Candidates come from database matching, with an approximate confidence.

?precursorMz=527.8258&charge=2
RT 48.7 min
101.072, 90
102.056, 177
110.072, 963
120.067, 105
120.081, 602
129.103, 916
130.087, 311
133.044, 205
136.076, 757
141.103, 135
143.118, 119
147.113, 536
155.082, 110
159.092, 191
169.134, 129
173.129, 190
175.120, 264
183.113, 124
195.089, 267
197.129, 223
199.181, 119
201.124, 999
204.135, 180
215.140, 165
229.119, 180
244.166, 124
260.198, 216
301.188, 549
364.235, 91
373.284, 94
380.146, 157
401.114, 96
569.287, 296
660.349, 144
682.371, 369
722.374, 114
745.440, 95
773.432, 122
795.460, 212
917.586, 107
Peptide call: HGFAGVILIK (99%)
Error: +3.4 ppm | Explained intensity: 45% | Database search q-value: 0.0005 | Source protein: F-actin-capping protein subunit beta (CAPZB, P47756) | Stretches of unproven order: F3-V6
Matched peaks:
ion	m/z
y1	147.11
y2	260.20
y3	373.28
y9	917.59
b2	195.09
b6	569.29
b7	682.37
b8	795.46
y1-H2O	129.10
y1-NH3	130.09
imm(H)	110.07
imm(F)	120.08

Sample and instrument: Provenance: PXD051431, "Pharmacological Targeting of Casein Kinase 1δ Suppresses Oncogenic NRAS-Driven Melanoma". The sample derives from Homo sapiens. Sample details: strain: SK-MEL-103; material: cells; treatment: bait: FLAG-S-NRAS Q61R; extract: tandem affinity purification (anti-FLAG then S-protein). The protease used was trypsin. Precursors were fragmented using HCD; instrument: Q Exactive.